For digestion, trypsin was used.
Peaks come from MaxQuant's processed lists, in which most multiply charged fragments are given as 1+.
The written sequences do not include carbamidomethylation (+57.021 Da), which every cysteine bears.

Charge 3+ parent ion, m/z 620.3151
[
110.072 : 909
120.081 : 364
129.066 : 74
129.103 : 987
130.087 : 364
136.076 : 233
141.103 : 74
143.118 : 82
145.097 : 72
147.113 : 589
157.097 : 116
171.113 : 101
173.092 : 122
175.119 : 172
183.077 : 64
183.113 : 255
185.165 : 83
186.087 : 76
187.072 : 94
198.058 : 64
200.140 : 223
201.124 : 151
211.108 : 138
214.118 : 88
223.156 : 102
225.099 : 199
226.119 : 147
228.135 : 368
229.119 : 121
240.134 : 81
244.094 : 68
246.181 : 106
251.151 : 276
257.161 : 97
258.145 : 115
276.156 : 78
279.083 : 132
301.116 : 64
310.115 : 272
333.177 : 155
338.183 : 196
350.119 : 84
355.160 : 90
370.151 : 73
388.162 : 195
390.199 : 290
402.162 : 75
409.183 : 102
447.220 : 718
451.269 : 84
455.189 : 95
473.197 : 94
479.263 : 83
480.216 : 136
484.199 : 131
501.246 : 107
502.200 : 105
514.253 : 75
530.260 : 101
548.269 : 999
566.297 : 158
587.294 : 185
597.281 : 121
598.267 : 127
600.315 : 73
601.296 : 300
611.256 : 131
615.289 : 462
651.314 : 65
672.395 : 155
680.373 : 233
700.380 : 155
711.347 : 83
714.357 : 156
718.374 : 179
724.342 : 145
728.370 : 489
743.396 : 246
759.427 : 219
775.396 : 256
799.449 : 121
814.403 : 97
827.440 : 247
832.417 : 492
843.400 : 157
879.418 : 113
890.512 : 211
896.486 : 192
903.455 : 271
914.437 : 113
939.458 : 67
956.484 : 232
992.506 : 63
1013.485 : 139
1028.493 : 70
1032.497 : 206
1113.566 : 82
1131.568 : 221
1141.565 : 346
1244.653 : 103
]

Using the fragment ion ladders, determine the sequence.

The neutral mass of the precursor (m/z 620.3151, 3+) is 1857.923 Da.

y series | from C-terminus | start H2O + H+ (19.018):
y1 147.113: +128.095 = K
y2 276.156: +129.043 = E
y3 333.177: +57.021 = G
y4 390.199: +57.022 = G
y5 447.220: +57.021 = G
y6 548.269: +101.049 = T
y8 718.374: +170.105 = a gap (could be A + V, or G + L/I, in either order)
y9 775.396: +57.022 = G
y10 832.417: +57.021 = G
y11 903.455: +71.038 = A
y12 1032.497: +129.042 = E
y13 1131.568: +99.071 = V
y14 1244.653: +113.085 = L/I
MH+ exceeds the last y ion by 614.28, corresponding to a stretch of undetermined residues

Reading the b ions from the N-terminus, with a proton (1.007) as the start:
b2 228.135: +227.128 = a gap (could be A + R, or L/I + N, or Q + V, in either order)
b? 615.289: +387.154 = a stretch of undetermined residues
b? 728.370: +113.081 = L/I
b? 827.440: +99.070 = V
b? 956.484: +129.044 = E
b? 1141.565: +185.081 = a gap (could be A + N, or G + Q, in either order)

Sequence with mass gaps: {227.128}{387.154}LVEAGG{170.105}TGGGEK. L is written for L/I.

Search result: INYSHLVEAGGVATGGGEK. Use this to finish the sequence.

IN weighs 227.127, for the gap of 227.128.
YSH weighs 387.154, for the gap of 387.154.
VA weighs 170.106, for the gap of 170.105.
The whole peptide comes to 1857.922 Da, against 1857.923 measured.

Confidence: 99%
Peaks accounted for: {"y1 +K": 147.113, "y2 +E": 276.156, "y3 +G": 333.177, "y4 +G": 390.199, "y5 +G": 447.220, "y6 +T": 548.269, "y8 +VA": 718.374, "y9 +G": 775.396, "y10 +G": 832.417, "y11 +A": 903.455, "y12 +E": 1032.497, "y13 +V": 1131.568, "y14 +L": 1244.653, "b2 +IN": 228.135, "b5 +YSH": 615.289, "b6 +L": 728.370, "b7 +V": 827.440, "b8 +E": 956.484, "b11 +AGG": 1141.565, "y1-H2O": 129.103, "y1-NH3": 130.087, "y2-H2O": 258.145, "y6-H2O": 530.260, "y7-H2O": 601.296, "y10-H2O": 814.403, "b2-NH3": 211.108, "b5-H2O": 597.281, "b5-NH3": 598.267, "b6-NH3": 711.347, "b8-NH3": 939.458, "a2": 200.140, "a5": 587.294, "a6": 700.380, "a7": 799.449, "a11": 1113.566, "internal AG": 129.066, "internal VA-CO": 143.118, "internal AT-CO": 145.097, "internal GV": 157.097, "internal VA": 171.113, "internal AT": 173.092, "internal AGG": 186.087, "internal GE": 187.072, "internal VE-CO": 201.124, "internal GGV": 214.118, "internal HL-CO": 223.156, "internal SH": 225.099, "internal VE": 229.119, "internal GGE": 244.094, "internal HL": 251.151, "internal GGGE": 301.116, "internal SHL": 338.183, "internal YSH-H2O": 370.151, "internal YSH": 388.162, "internal HLVE": 479.263, "internal YSHL": 501.246, "immonium H": 110.072, "immonium Y": 136.076}